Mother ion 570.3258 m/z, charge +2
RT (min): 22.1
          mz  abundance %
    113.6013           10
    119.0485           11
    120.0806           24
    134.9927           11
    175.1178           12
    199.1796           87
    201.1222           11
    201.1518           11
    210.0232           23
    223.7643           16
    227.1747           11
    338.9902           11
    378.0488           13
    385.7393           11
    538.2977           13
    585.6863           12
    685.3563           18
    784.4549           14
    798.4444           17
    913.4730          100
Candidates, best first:
1. LIDLFSYLR (99%)
Elemental formula: C55H86N12O14
Matched intensity: 65%
Cleavages seen: 5 of 8
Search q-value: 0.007
Source protein: Protein SEY1 homolog (DDB_0206311, Q54W90)
Species: Dictyostelium discoideum
Labelled peaks:
913.4730	y7
199.1796	a2
120.0806	F immonium
685.3563	y5
798.4444	y6
538.2977	y4
175.1178	y1
227.1747	b2

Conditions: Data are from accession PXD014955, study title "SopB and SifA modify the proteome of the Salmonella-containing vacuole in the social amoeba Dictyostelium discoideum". The study covers Dictyostelium discoideum and Salmonella enterica subsp. enterica serovar Typhimurium str. 14028S. The sample: fraction: gel slice 5. The digestion used trypsin. Run on Q Exactive, fragmented with HCD.